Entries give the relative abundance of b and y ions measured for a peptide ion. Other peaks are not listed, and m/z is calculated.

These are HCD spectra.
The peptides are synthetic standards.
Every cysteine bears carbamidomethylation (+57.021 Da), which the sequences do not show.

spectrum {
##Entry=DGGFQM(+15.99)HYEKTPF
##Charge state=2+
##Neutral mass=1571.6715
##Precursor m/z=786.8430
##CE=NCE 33
mass & INTENSITY & Annotation \\
1310.547 & 0.5 & b11 \\
1209.499 & 2.1 & b10 \\
1081.404 & 3.4 & b9 \\
952.362 & 2.6 & b8 \\
921.446 & 0.7 & y7 \\
789.298 & 3.5 & b7 \\
704.304 & 0.5 & b12^2+ \\
672.308 & 0.8 & y10^2+ \\
655.777 & 2.8 & b11^2+ \\
652.240 & 1.1 & b6 \\
621.324 & 0.5 & y5 \\
598.774 & 0.6 & y9^2+ \\
505.204 & 1.9 & b5 \\
492.282 & 1.0 & y4 \\
461.227 & 0.5 & y7^2+ \\
377.146 & 3.0 & b4 \\
364.187 & 8.2 & y3 \\
263.139 & 100.0 & y2 \\
230.077 & 7.1 & b3 \\
173.056 & 2.0 & b2 \\
166.086 & 2.8 & y1 \\
}

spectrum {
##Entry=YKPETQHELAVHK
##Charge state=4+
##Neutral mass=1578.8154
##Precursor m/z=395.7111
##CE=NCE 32
mass & INTENSITY & Annotation \\
833.463 & 24.7 & y7 \\
747.367 & 3.4 & b6 \\
696.404 & 28.7 & y6 \\
644.836 & 11.7 & y11^2+ \\
599.299 & 2.6 & b10^2+ \\
596.309 & 13.8 & y10^2+ \\
567.361 & 47.0 & y5 \\
531.788 & 13.9 & y9^2+ \\
518.261 & 3.5 & b4 \\
507.238 & 7.7 & b8^2+ \\
472.925 & 4.1 & y12^3+ \\
454.277 & 41.5 & y4 \\
442.717 & 4.9 & b7^2+ \\
430.226 & 20.3 & y11^3+ \\
417.235 & 23.2 & y7^2+ \\
383.240 & 28.5 & y3 \\
292.166 & 30.2 & b2 \\
284.172 & 100.0 & y2 \\
227.642 & 3.0 & y4^2+ \\
195.113 & 2.1 & b3^2+ \\
192.124 & 3.3 & y3^2+ \\
147.113 & 52.1 & y1 \\
142.589 & 3.6 & y2^2+ \\
}

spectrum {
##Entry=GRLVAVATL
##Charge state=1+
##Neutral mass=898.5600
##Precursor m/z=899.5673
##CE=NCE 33
mass & INTENSITY & Annotation \\
667.425 & 100.0 & b7 \\
596.388 & 99.6 & b6 \\
497.319 & 80.3 & b5 \\
426.282 & 64.6 & b4 \\
327.214 & 74.2 & b3 \\
214.130 & 82.1 & b2 \\
}

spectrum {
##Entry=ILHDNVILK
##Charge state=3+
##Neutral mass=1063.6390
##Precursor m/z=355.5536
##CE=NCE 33
mass & INTENSITY & Annotation \\
701.419 & 12.4 & y6 \\
692.373 & 18.8 & b6 \\
593.304 & 21.7 & b5 \\
479.261 & 13.7 & b4 \\
476.285 & 3.7 & y8^2+ \\
419.743 & 27.1 & y7^2+ \\
373.281 & 20.7 & y3 \\
364.234 & 15.9 & b3 \\
260.197 & 61.3 & y2 \\
240.134 & 4.3 & b4^2+ \\
227.175 & 8.1 & b2 \\
147.113 & 100.0 & y1 \\
}

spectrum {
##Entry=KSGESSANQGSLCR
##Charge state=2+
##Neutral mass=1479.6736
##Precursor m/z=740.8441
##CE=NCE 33
mass & INTENSITY & Annotation \\
1352.586 & 100.0 & y13 \\
1306.569 & 3.4 & b13 \\
1265.554 & 57.5 & y12 \\
1208.532 & 11.4 & y11 \\
1146.539 & 4.5 & b12 \\
1079.490 & 69.5 & y10 \\
1033.454 & 4.0 & b11 \\
992.458 & 42.6 & y9 \\
946.422 & 2.6 & b10 \\
905.426 & 31.9 & y8 \\
889.401 & 9.8 & b9 \\
834.389 & 41.1 & y7 \\
761.342 & 6.9 & b8 \\
720.346 & 24.2 & y6 \\
676.797 & 5.4 & y13^2+ \\
647.299 & 11.0 & b7 \\
633.281 & 2.1 & y12^2+ \\
592.287 & 48.7 & y5 \\
576.262 & 5.8 & b6 \\
540.249 & 3.5 & y10^2+ \\
535.266 & 9.5 & y4 \\
489.230 & 9.3 & b5 \\
453.217 & 1.8 & y8^2+ \\
448.234 & 10.4 & y3 \\
402.198 & 17.5 & b4 \\
335.150 & 14.2 & y2 \\
273.156 & 3.0 & b3 \\
216.134 & 19.7 & b2 \\
175.119 & 18.6 & y1 \\
}

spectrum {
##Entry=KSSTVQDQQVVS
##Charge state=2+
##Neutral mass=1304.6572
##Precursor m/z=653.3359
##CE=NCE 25
mass & INTENSITY & Annotation \\
1101.553 & 57.4 & b10 \\
1002.485 & 24.7 & b9 \\
874.427 & 7.0 & b8 \\
803.389 & 3.6 & y7 \\
631.341 & 10.0 & b6 \\
600.815 & 50.7 & b11^2+ \\
551.280 & 100.0 & b10^2+ \\
503.282 & 14.3 & b5 \\
501.746 & 55.1 & b9^2+ \\
437.717 & 2.8 & b8^2+ \\
432.245 & 2.8 & y4 \\
404.214 & 2.5 & b4 \\
304.187 & 4.9 & y3 \\
205.118 & 36.6 & y2 \\
106.050 & 4.3 & y1 \\
}

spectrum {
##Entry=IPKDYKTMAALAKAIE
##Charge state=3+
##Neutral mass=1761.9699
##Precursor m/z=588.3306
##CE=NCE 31
mass & INTENSITY & Annotation \\
1119.587 & 13.0 & b10 \\
1018.560 & 12.4 & y10 \\
977.512 & 5.5 & b8 \\
917.512 & 16.0 & y9 \\
846.472 & 6.1 & b7 \\
825.450 & 84.3 & y15^2+ \\
808.466 & 13.5 & b15^2+ \\
786.472 & 57.4 & y8 \\
776.924 & 64.5 & y14^2+ \\
751.924 & 100.0 & b14^2+ \\
745.424 & 25.1 & b6 \\
715.435 & 62.7 & y7 \\
712.876 & 35.4 & y13^2+ \\
655.363 & 16.4 & y12^2+ \\
652.358 & 17.5 & b12^2+ \\
644.398 & 54.2 & y6 \\
617.329 & 18.2 & b5 \\
616.839 & 14.8 & b11^2+ \\
573.831 & 10.7 & y11^2+ \\
560.297 & 36.6 & b10^2+ \\
531.314 & 64.9 & y5 \\
524.778 & 16.8 & b9^2+ \\
489.260 & 19.5 & b8^2+ \\
460.277 & 31.0 & y4 \\
454.266 & 23.5 & b4 \\
423.740 & 10.2 & b7^2+ \\
339.239 & 8.1 & b3 \\
332.182 & 6.2 & y3 \\
261.145 & 29.2 & y2 \\
211.144 & 28.8 & b2 \\
148.060 & 81.3 & y1 \\
}

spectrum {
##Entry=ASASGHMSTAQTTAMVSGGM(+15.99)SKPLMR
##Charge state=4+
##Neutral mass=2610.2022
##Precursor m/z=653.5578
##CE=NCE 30
mass & INTENSITY & Annotation \\
1178.602 & 10.1 & y11 \\
1079.534 & 25.0 & y10 \\
1029.442 & 25.9 & b11 \\
992.502 & 14.5 & y9 \\
935.480 & 9.7 & y8 \\
901.383 & 36.3 & b10 \\
855.920 & 4.9 & y16^2+ \\
847.396 & 8.5 & y25^3+ \\
830.346 & 23.9 & b9 \\
818.385 & 8.2 & y24^3+ \\
791.891 & 32.3 & y15^2+ \\
741.367 & 45.1 & y14^2+ \\
731.423 & 20.7 & y6 \\
729.298 & 8.3 & b8 \\
690.843 & 73.8 & y13^2+ \\
657.322 & 12.1 & y19^3+ \\
655.325 & 88.4 & y12^2+ \\
589.805 & 84.1 & y11^2+ \\
565.748 & 9.5 & b12^2+ \\
540.270 & 100.0 & y10^2+ \\
528.263 & 3.2 & y15^3+ \\
516.296 & 55.8 & y4 \\
515.225 & 19.1 & b11^2+ \\
511.226 & 4.6 & b6 \\
496.754 & 34.8 & y9^2+ \\
468.244 & 4.3 & y8^2+ \\
451.195 & 8.7 & b10^2+ \\
317.146 & 2.3 & b4 \\
306.159 & 2.8 & y2 \\
230.114 & 5.1 & b3 \\
175.119 & 19.0 & y1 \\
159.076 & 19.8 & b2 \\
}

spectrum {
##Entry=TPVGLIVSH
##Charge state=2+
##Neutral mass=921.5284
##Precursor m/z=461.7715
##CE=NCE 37
mass & INTENSITY & Annotation \\
724.435 & 10.3 & y7 \\
625.367 & 22.9 & y6 \\
568.345 & 2.7 & y5 \\
468.282 & 3.1 & b5 \\
455.261 & 7.5 & y4 \\
411.248 & 5.2 & y8^2+ \\
355.198 & 3.6 & b4 \\
342.177 & 18.7 & y3 \\
298.176 & 3.4 & b3 \\
243.109 & 49.6 & y2 \\
199.108 & 15.5 & b2 \\
156.077 & 100.0 & y1 \\
}

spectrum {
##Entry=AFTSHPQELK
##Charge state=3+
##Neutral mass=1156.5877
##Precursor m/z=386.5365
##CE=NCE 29
mass & INTENSITY & Annotation \\
939.489 & 1.2 & y8 \\
838.442 & 7.8 & y7 \\
751.410 & 8.3 & y6 \\
614.351 & 100.0 & y5 \\
543.783 & 6.3 & y9^2+ \\
517.298 & 6.4 & y4 \\
470.248 & 22.0 & y8^2+ \\
419.725 & 10.1 & y7^2+ \\
376.208 & 28.1 & y6^2+ \\
307.679 & 7.9 & y5^2+ \\
260.197 & 23.4 & y2 \\
219.113 & 10.0 & b2 \\
147.113 & 22.5 & y1 \\
}

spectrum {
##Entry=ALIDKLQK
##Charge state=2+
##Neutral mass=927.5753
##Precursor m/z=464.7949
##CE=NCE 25
mass & INTENSITY & Annotation \\
857.545 & 2.7 & y7 \\
782.477 & 8.8 & b7 \\
744.461 & 100.0 & y6 \\
654.419 & 4.3 & b6 \\
631.377 & 47.5 & y5 \\
541.334 & 1.6 & b5 \\
516.350 & 13.6 & y4 \\
429.276 & 33.9 & y7^2+ \\
413.239 & 3.5 & b4 \\
388.255 & 5.9 & y3 \\
372.734 & 49.6 & y6^2+ \\
298.213 & 4.7 & b3 \\
275.171 & 4.3 & y2 \\
258.679 & 0.6 & y4^2+ \\
185.128 & 47.0 & b2 \\
147.113 & 11.9 & y1 \\
}

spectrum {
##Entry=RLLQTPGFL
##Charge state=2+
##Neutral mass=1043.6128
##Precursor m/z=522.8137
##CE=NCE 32
mass & INTENSITY & Annotation \\
913.525 & 40.5 & b8 \\
766.457 & 100.0 & b7 \\
612.383 & 70.5 & b5 \\
534.292 & 5.7 & y5 \\
511.335 & 27.0 & b4 \\
433.245 & 26.3 & y4 \\
383.732 & 2.9 & b7^2+ \\
383.277 & 7.5 & b3 \\
355.221 & 1.0 & b6^2+ \\
336.192 & 2.7 & y3 \\
306.695 & 2.4 & b5^2+ \\
279.170 & 22.0 & y2 \\
270.192 & 2.7 & b2 \\
256.171 & 2.4 & b4^2+ \\
132.102 & 24.1 & y1 \\
}